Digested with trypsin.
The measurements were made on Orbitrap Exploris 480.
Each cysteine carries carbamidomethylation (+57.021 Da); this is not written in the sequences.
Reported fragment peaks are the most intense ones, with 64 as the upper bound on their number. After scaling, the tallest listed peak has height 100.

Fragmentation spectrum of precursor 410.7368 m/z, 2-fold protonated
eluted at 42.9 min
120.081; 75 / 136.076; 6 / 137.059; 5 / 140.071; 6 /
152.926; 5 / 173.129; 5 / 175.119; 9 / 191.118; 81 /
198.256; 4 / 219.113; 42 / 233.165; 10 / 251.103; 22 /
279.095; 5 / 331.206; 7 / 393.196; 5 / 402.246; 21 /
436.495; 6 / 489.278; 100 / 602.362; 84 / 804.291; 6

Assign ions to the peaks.
175.119 [y1], 331.206 [y3], 402.246 [y4], 489.278 [y5], 602.362 [y6], 219.113 [b2], 191.118 [a2], 120.081 [imm. F]

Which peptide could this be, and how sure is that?
AFLSAVGR 99%

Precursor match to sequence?
The deviation from the calculated m/z of 410.7374 is -1.5 ppm.

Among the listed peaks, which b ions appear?
b2.

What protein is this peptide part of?
glucan 1,4-alpha-glucosidase (AO090003000321, Q2ULP9, Aspergillus oryzae), residues 448 to 455.

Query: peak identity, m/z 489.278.
m/z 489.278 corresponds to y5, i.e. the last 5 residues (SAVGR), charge 1+.